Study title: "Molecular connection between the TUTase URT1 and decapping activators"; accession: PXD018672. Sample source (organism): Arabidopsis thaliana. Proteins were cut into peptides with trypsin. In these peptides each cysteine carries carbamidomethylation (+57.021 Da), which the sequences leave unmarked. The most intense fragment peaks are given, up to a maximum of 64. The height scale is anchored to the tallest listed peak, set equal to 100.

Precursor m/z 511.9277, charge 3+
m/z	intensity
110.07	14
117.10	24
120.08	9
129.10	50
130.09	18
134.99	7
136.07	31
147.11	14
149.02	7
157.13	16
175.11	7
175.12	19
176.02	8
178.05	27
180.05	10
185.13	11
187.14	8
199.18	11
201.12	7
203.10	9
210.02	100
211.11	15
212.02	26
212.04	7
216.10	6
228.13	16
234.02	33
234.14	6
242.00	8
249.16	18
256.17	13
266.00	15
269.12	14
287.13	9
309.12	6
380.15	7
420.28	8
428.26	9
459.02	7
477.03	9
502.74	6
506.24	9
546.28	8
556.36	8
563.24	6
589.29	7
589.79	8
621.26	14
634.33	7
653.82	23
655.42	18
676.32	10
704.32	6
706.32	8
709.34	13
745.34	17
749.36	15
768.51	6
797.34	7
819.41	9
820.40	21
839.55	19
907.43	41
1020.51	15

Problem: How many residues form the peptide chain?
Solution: 15 residues.

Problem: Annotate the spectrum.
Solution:
907.43	y8
653.82	y13^2
820.40	y7
175.12	y1
228.13	b2
1020.51	y9
749.36	y6
211.11	b2-NH3
621.26	y5
709.34	y14-NH3^2
506.24	y4
287.13	int GASA
589.79	y11^2
546.28	y10^2
216.10	int GAS

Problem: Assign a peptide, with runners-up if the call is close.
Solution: VQGASALSAKDEMAR - 0.99

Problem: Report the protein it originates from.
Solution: Transducin/WD40 repeat-like superfamily protein (TWD40-1, F4J0P2), residues 1464 to 1478; number of other genes with the same peptide: 6.

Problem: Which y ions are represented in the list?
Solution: y1, y4, y5, y6, y7, y8, y9, y10, y11 and y13.

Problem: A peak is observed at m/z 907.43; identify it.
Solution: m/z 907.43 represents y8, namely the last 8 residues (SAKDEMAR), charge 1+.

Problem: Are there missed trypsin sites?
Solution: Missed cleavages: 1; C-terminal to K10.